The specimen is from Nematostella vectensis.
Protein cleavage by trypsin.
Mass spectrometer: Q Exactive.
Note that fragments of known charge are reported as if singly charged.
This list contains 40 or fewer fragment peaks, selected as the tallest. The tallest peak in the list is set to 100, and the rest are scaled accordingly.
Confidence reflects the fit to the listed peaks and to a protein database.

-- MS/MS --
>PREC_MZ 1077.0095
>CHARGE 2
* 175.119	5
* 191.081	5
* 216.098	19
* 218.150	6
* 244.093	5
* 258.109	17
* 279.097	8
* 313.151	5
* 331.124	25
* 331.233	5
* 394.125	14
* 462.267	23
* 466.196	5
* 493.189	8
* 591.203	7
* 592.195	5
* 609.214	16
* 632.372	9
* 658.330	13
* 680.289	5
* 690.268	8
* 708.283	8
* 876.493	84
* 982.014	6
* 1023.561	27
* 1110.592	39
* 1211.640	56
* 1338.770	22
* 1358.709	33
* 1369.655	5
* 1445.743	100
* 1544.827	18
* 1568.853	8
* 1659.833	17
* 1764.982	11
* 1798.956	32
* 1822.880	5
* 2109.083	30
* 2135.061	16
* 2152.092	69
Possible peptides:
#1 SQDYDVSFTSFPFGISVTR (confidence 99%)
Modifications: none
Bond coverage: 13 of 18
Organism: Nematostella vectensis
Residues whose order the peaks leave open: S1-Q2, P12-F13, G14-I15, S16-T18
Annotation:
175.12 y1
216.10 b2
244.09 internal QD
279.10 internal DY
331.12 b3
394.13 internal DYD
462.27 y4
493.19 internal DYDV
591.20 b5-H2O
609.21 b5
632.37 y6
680.29 a6
690.27 b6-H2O
708.28 b6
876.49 y8
1023.56 y9
1110.59 y10
1211.64 y11
1358.71 y12
1445.74 y13
1659.83 y15